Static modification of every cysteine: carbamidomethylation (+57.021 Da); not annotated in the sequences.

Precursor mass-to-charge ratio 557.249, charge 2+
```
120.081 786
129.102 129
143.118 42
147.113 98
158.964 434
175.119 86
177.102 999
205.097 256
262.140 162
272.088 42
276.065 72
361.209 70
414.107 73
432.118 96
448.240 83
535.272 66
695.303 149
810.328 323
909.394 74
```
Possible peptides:
1. GFVDCSSVDK (0.99)
Modified residues: only the fixed ones | Calculated monoisotopic mass: 1112.4808 Da | Backbone bonds with an ion: 8 of 9 | Source protein: Lactoperoxidase (Lpo, A0ABK0KX43) | Location: 746-755 | Species: Rattus norvegicus | Neutral mass: 1112.483 Da
Annotation:
```
120.081 786 imm. F
129.102 129 y1-18
143.118 42 n/a
147.113 98 y1
158.964 434 n/a
175.119 86 n/a
177.102 999 a2
205.097 256 b2
262.140 162 y2
272.088 42 n/a
276.065 72 internal-DC
361.209 70 y3
414.107 73 n/a
432.118 96 n/a
448.240 83 y4
535.272 66 y5
695.303 149 y6
810.328 323 y7
909.394 74 y8
```

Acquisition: The sample material stems from Rattus norvegicus. Recorded for this sample: method: nanoLC-MS/MS, data-dependent acquisition, label-free. Proteolytic enzyme: trypsin.